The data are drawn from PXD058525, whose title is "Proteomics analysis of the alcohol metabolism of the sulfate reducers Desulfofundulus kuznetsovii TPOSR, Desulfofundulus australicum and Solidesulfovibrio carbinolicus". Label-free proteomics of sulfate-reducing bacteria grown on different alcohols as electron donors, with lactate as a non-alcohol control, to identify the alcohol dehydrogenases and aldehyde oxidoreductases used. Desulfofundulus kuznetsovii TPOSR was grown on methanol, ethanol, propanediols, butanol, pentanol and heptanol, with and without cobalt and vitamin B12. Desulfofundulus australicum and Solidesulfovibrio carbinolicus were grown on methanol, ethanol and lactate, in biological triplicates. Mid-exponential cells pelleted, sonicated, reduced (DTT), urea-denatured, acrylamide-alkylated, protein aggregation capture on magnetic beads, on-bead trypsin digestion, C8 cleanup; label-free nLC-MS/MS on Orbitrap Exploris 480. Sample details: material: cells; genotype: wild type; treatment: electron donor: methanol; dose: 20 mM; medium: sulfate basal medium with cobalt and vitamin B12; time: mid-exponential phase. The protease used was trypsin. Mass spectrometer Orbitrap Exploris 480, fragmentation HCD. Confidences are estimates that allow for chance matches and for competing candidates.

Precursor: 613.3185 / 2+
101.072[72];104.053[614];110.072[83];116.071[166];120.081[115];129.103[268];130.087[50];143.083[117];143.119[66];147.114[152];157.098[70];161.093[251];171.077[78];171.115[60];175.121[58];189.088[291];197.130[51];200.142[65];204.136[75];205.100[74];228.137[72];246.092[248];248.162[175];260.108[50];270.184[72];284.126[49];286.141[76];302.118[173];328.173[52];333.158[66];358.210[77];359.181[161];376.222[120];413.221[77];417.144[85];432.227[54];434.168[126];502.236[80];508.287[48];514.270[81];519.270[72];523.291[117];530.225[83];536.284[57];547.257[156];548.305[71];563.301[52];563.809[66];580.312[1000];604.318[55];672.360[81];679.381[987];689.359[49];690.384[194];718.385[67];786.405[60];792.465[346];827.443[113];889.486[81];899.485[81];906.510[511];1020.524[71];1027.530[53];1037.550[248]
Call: STMNLVGFQTK (99%)
PTMs: none
Chemical formula: C53H88N14O17S
Bond coverage: 9 of 10
Protein match: Methylenetetrahydrofolate--tRNA-(uracil-5-)-methyltransferase TrmFO (trmFO, A0A4P6HJ63)
Protein positions: 276-286
Ions assigned:
580.312	y(5)
679.381	y(6)
104.053	Imm-M
906.510	y(8)
792.465	y(7)
189.088	b(2)
129.103	y(1)-H2O
161.093	a(2)
246.092	internal MN
1037.550	y(9)
248.162	y(2)
302.118	b(3)-H2O
547.257	b(5)
147.114	y(1)
434.168	b(4)
376.222	y(3)
523.291	y(4)
120.081	Imm-F
417.144	b(4)-NH3
889.486	y(8)-NH3
171.077	b(2)-H2O
358.210	y(3)-H2O
205.100	internal GF
228.137	internal NL
270.184	internal LVG
101.072	Imm-Q
1020.524	y(9)-NH3
157.098	internal VG
333.158	internal GFQ
200.142	internal NL-CO
604.318	prec-H2O^2
432.227	internal VGFQ
130.087	y(1)-NH3